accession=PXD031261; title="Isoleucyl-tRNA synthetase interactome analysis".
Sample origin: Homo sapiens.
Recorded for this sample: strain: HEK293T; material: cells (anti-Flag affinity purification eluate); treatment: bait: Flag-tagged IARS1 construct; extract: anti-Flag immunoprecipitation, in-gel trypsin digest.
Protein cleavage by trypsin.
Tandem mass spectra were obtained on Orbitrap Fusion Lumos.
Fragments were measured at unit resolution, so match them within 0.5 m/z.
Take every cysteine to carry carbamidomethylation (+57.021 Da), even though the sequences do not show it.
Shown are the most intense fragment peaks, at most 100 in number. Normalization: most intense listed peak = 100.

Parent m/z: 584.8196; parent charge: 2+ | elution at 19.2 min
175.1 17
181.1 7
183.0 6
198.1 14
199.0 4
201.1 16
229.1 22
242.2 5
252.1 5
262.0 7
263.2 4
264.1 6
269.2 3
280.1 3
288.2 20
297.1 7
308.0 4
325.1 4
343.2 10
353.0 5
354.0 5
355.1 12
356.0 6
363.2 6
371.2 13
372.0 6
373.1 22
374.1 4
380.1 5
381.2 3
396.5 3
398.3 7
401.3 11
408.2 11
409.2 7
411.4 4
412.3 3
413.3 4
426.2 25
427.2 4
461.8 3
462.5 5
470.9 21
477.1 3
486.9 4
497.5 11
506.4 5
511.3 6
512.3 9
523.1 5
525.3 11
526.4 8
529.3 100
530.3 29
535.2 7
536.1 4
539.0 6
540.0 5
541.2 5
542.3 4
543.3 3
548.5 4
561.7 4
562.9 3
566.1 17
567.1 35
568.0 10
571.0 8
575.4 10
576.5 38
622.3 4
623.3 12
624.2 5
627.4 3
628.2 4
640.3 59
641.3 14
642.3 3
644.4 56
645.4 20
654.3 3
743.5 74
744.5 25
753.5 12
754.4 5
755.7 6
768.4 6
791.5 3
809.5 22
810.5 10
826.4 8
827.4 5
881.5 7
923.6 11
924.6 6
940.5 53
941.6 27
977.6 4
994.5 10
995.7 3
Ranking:
1) VEQGDAAPLLR (0.99)
PTMs: none | Error: -0.1 ppm | Bonds covered: 5 of 10 | Taxon: Homo sapiens | Neutral mass: 1167.625 Da
Peak assignments: 175.1 y(1) | 201.1 a(2) | 229.1 b(2) | 288.2 y(2) | 401.3 y(3) | 470.9 y(9)++ | 511.3 b(5)-H2O | 529.3 b(5) | 530.3 b(5) M+1 | 640.3 y(6) | 641.3 y(6) M+1 | 654.3 b(7)-NH3 | 768.4 b(8) | 881.5 b(9) | 940.5 y(9) | 941.6 y(9) M+1 | 977.6 b(10)-NH3 | 994.5 b(10) | 995.7 b(10) M+1